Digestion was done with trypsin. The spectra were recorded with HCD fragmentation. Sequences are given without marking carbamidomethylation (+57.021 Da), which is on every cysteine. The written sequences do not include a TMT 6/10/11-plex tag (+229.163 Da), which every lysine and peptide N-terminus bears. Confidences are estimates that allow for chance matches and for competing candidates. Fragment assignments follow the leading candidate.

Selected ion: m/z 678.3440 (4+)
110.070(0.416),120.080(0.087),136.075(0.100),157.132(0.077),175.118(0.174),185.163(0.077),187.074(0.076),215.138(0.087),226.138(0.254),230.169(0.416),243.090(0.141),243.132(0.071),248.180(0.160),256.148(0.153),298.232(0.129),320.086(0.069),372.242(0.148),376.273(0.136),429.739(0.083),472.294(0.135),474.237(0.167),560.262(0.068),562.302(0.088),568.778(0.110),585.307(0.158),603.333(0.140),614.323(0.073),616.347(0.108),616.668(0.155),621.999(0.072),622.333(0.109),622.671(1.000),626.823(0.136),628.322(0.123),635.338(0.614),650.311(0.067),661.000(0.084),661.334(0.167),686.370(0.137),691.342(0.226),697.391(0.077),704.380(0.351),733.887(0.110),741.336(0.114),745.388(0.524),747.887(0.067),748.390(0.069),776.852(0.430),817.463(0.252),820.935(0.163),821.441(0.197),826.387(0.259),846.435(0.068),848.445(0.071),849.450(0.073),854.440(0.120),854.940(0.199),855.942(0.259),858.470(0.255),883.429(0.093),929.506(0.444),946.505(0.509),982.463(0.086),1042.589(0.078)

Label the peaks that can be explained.
- 946.505: b6
- 776.852: y14++
- 110.070: H immonium
- 230.169: intact tag
- 704.380: b4
- 826.387: y15++
- 817.463: b5
- 175.118: y1
- 585.307: y6
- 603.333: b3
- 686.370: b4-H2O
- 472.294: b2
- 741.336: y13++
- 568.778: y10++
- 982.463: y9-NH3
- 560.262: y10-NH3++

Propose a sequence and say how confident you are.
1. LEMTLEIVAESEHEERPAGQGR: 0.99

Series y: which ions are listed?
y1, y6, y10, y13, y14 and y15.